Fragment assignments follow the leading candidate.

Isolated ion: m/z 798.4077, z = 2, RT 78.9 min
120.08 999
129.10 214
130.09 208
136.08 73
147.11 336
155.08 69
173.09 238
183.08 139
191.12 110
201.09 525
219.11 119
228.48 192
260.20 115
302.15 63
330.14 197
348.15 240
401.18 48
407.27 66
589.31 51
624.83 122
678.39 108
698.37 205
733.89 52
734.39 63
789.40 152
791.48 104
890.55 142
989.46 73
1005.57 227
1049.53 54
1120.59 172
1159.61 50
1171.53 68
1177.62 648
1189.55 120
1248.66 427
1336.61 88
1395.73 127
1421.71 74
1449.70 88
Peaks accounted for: 147.11 (y1); 260.20 (y2); 407.27 (y3); 678.39 (y5); 791.48 (y6); 1005.57 (y8); 1120.59 (y9); 1177.62 (y10); 589.31 (y10^2+); 1248.66 (y11); 624.83 (y11^2+); 1395.73 (y12); 698.37 (y12^2+); 733.89 (y13^2+); 201.09 (b2); 348.15 (b3); 1189.55 (b11); 1336.61 (b12); 1449.70 (b13); 129.10 (y1-H2O); 130.09 (y1-NH3); 1159.61 (y10-H2O); 183.08 (b2-H2O); 330.14 (b3-H2O); 401.18 (b4-H2O); 1171.53 (b11-H2O); 173.09 (a2); 1421.71 (a13); 789.40 (parent-H2O^2+); 191.12 (int. AF-CO); 219.11 (int. AF); 120.08 (imm. F); 734.39 (y13^2+ M+1)
Possible identities:
1. EAFAGDDVIRDFLK (prob. 0.99)
Mods: none
Chemical formula: C72H110N18O23
Monoisotopic mass: 1594.7991 Da
Precursor error: +1.1 ppm
Cleavages seen: 11 of 13
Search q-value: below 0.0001
Observed mass: 1594.801 Da

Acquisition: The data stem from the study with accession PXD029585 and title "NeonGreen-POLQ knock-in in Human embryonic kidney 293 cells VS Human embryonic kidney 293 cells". This sample is of Homo sapiens origin. Sample conditions: strain: HEK-293T; material: nuclear extract; extract: mNeonGreen-Trap immunoprecipitation. Proteolysis was carried out with trypsin. The peptide ions were fragmented by HCD; the mass spectrometer was Orbitrap Exploris 480.